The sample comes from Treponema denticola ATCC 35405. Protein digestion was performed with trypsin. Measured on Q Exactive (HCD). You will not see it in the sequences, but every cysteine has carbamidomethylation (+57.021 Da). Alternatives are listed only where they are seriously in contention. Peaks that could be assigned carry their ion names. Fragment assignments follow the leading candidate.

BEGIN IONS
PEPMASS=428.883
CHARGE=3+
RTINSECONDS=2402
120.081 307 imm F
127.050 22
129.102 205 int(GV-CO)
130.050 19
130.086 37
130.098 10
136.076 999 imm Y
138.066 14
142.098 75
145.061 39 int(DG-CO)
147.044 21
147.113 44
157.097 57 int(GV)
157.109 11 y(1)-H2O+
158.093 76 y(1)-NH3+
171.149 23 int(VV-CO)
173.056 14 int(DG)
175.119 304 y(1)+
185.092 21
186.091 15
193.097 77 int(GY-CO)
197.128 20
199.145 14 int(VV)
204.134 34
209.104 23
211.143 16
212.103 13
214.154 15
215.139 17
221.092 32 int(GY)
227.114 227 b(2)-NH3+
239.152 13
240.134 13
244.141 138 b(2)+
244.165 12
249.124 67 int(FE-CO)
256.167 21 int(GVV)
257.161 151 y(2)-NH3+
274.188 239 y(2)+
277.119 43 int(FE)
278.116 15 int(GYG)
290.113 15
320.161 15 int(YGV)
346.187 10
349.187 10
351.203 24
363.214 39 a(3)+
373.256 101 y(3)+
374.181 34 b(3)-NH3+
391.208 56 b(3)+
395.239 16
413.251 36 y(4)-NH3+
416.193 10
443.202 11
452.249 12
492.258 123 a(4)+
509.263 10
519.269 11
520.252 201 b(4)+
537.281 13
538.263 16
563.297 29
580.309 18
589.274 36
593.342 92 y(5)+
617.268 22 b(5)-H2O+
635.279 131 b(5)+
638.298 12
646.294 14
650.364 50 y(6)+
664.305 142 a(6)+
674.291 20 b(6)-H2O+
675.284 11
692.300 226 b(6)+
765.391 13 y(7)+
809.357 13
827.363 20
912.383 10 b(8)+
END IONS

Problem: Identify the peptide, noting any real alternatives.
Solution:
1) SRFEDGYGVVR (confidence 99%)

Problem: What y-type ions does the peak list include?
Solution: y1, y2, y3, y5, y6 and y7.